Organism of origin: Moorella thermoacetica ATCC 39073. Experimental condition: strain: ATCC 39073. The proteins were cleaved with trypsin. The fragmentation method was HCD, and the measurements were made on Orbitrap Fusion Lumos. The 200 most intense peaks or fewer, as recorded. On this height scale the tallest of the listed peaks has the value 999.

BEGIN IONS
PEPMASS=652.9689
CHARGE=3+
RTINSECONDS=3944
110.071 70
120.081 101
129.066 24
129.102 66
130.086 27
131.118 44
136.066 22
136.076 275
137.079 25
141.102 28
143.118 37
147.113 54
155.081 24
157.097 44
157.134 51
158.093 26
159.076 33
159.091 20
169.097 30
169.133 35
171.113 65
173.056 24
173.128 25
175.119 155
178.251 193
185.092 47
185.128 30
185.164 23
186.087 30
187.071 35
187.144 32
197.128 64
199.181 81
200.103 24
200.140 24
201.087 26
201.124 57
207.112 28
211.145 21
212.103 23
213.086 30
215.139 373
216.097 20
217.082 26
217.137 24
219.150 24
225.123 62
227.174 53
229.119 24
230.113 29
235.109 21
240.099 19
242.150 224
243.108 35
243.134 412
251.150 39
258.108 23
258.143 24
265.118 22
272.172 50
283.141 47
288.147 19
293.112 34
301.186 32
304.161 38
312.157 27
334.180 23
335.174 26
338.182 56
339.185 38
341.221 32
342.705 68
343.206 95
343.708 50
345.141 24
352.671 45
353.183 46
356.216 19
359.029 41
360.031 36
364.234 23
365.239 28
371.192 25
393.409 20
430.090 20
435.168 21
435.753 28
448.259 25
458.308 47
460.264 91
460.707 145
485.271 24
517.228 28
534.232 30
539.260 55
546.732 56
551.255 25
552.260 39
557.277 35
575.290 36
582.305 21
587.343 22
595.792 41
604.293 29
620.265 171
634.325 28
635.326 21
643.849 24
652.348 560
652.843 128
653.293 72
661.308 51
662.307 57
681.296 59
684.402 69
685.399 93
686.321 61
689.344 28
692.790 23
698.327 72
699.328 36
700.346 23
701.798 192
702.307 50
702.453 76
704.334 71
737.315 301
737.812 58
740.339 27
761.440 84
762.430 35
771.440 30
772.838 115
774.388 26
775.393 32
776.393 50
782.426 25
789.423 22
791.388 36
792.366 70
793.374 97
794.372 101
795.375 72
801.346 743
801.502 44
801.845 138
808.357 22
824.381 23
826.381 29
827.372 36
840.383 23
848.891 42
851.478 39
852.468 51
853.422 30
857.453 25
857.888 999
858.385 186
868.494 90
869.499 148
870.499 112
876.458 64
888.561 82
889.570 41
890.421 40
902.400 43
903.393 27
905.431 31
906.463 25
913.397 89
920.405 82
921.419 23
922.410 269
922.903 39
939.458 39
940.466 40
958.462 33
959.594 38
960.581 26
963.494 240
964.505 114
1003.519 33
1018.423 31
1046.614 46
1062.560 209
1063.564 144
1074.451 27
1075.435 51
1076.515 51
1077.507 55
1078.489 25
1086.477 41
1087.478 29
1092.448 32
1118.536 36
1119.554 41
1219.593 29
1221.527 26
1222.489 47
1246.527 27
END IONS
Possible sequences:
* IELGAAYFGDTDEDRER (confident, 99%)
Chemical formula: C83H125N23O32
Calculated mass: 1955.8861 Da
Mass error: -0.6 ppm
Matched intensity: 46%
Bonds covered: 14 of 16
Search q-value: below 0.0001
Neutral mass: 1955.885 Da
Order not shown by the fragments: G9-D10, T11-D12
Ion assignments: 175.12 -> y1; 304.16 -> y2; 460.26 -> y3; 575.29 -> y4; 288.15 -> y4++; 704.33 -> y5; 352.67 -> y5++; 920.41 -> y7; 460.71 -> y7++; 1092.45 -> y9; 546.73 -> y9++; 620.27 -> y10++; 701.80 -> y11++; 737.32 -> y12++; 772.84 -> y13++; 801.35 -> y14++; 857.89 -> y15++; 922.41 -> y16++; 243.13 -> b2; 356.22 -> b3; 827.37 -> b15++; 158.09 -> y1-NH3; 557.28 -> y4-H2O; 686.32 -> y5-H2O; 902.40 -> y7-H2O; 1074.45 -> y9-H2O; 1075.44 -> y9-NH3; 1221.53 -> y10-H2O; 1222.49 -> y10-NH3; 692.79 -> y11-H2O++; 848.89 -> y15-H2O++; 913.40 -> y16-H2O++; 225.12 -> b2-H2O; 215.14 -> a2; 129.07 -> internal GA; 143.12 -> internal LG-CO; 171.11 -> internal LG; 173.06 -> internal GD; 200.10 -> internal GAA; 207.11 -> internal AY-CO; 217.08 -> internal DT; 235.11 -> internal AY; 242.15 -> internal LGA; 371.19 -> internal ELGA; 120.08 -> imm(F); 136.08 -> imm(Y); 137.08 -> imm(Y) 13C; 737.81 -> y12++ 13C; 801.85 -> y14++ 13C; 858.39 -> y15++ 13C
Probable co-eluting peptide: KDTGDYIYEPSPEAVLR, 3+, precursor 651.66. Ions: 458.31 -> y4; 517.23 -> b5; 684.40 -> y6; 771.44 -> y7; 793.37 -> b7; 868.49 -> y8